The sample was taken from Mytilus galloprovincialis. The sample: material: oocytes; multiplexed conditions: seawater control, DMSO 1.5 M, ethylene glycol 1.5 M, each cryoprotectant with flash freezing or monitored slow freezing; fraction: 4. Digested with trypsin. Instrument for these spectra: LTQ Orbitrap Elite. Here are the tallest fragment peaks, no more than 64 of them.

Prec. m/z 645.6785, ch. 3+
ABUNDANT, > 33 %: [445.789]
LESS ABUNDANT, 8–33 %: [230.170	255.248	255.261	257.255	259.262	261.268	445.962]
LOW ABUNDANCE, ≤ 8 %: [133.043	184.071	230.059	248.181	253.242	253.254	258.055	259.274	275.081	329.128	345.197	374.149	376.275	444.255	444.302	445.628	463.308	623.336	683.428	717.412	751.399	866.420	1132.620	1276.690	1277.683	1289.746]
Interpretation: C(+57.02)NVQPIK(+229.16)DQC(+57.02)SK(+229.16), 90%
Chemical formula: C75[13C]8H141N21[15N]2O25S2 | Error: +0.9 ppm | Explained intensity: 14% | Cleavages seen: 8 of 11 | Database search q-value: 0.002 | Source protein: Vitellogenin (MGAL_10B083961, A0A8B6F3S5) | Neutral mass: 1934.014 Da | Residues the ladder does not order: C1-N2, P5-K7
Annotated peaks:
376.275 y1
463.308 y2
623.336 y3
751.399 y4
866.420 y5
717.412 y8++
275.081 b2
374.149 b3
258.055 b2-NH3
133.043 a1
230.170 cleaved tag